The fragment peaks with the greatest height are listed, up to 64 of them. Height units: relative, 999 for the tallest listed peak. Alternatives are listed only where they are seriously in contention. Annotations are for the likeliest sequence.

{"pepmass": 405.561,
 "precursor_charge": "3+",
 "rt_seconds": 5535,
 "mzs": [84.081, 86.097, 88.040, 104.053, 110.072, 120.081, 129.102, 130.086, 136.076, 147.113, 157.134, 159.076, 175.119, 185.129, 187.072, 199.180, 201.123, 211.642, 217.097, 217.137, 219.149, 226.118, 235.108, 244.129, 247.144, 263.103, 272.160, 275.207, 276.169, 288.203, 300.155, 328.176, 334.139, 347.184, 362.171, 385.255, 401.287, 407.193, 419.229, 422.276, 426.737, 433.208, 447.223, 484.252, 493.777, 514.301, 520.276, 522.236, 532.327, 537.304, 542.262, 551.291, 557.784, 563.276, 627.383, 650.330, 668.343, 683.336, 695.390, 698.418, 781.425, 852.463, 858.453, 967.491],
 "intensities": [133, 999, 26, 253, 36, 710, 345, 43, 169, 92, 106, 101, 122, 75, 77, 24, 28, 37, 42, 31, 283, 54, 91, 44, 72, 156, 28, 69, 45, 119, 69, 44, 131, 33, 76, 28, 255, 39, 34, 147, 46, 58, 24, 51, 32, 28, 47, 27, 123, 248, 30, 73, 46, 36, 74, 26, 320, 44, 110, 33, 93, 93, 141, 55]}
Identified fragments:
175.119  y1
288.203  y2
401.287  y3
532.327  y4
695.390  y5
858.453  y6
493.777  y7 2+
551.291  y8 2+
520.276  b4
683.336  b5
201.123  a2
407.193  internal DKY
84.081  immonium K-NH3
86.097  immonium L/I
88.040  immonium D
104.053  immonium M
136.076  immonium Y
Proposed peptide: LDKYYMLIR
ID confidence: confident
Modifications: none
Matched intensity: 38%
Protein match: Ribosomal RNA processing protein 1 homolog B (RRP1B, Q14684)
Organism: Homo sapiens

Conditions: The sample originates from Homo sapiens. Sample details: material: glioblastoma cell line cells. Fragmented by HCD.